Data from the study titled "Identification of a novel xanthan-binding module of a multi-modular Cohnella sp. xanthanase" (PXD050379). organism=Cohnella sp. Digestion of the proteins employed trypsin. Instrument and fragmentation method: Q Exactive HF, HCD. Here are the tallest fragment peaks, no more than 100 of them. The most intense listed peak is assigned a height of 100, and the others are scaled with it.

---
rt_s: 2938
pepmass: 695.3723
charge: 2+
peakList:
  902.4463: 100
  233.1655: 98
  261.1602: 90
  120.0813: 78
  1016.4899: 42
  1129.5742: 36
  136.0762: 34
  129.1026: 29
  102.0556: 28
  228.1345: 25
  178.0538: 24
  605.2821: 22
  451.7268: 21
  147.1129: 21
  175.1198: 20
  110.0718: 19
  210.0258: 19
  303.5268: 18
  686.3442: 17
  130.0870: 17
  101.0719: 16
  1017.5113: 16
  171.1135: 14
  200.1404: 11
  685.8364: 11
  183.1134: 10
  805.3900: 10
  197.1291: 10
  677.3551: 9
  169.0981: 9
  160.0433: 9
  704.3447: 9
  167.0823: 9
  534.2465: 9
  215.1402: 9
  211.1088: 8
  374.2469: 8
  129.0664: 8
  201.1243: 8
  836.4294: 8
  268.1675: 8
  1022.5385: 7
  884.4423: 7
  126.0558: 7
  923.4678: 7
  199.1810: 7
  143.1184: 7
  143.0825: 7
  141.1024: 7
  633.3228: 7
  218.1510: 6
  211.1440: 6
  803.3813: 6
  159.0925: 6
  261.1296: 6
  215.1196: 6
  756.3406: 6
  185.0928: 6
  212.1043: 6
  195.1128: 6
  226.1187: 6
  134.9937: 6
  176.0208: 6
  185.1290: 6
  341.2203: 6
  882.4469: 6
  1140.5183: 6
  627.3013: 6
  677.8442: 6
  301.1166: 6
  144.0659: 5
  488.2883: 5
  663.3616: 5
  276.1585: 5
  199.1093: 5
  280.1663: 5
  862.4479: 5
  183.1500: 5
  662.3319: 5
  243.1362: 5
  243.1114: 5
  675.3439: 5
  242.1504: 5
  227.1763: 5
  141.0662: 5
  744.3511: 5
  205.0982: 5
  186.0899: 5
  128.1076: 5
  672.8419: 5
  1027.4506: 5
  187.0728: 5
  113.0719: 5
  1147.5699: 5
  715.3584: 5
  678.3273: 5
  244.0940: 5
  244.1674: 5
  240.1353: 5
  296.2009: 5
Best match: FIINPTVAEEEK
Confidence in the match: 0.99
Close rivals: n/a
Modified residues: none | Calculated monoisotopic mass: 1388.7187 Da | Backbone bonds with an ion: 9 of 11 | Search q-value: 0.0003 | Protein: Polyribonucleotide nucleotidyltransferase (pnp, A0ABT6TIN8) | Order taken from the database: F1-I2
Marked peaks:
mz,ion
102.0556,immonium E
120.0813,immonium F
129.1026,y1-H2O
130.0870,y1-NH3
143.1184,int(VA-CO)
147.1129,y1
171.1135,int(VA)
183.1134,int(TV-H2O)
199.1093,int(PT)
199.1810,int(II-CO)
200.1404,int(IN-CO)
201.1243,int(TV)
212.1043,int(NP)
227.1763,int(II)
228.1345,int(IN)
233.1655,a2
261.1602,b2
276.1585,y2
341.2203,int(IIN)
374.2469,b3
451.7268,y8++
488.2883,b4
534.2465,y4
605.2821,y5
627.3013,int(PTVAEE)
686.3442,y6-H2O
704.3447,y6
805.3900,y7
884.4423,y8-H2O
902.4463,y8
1016.4899,y9
1129.5742,y10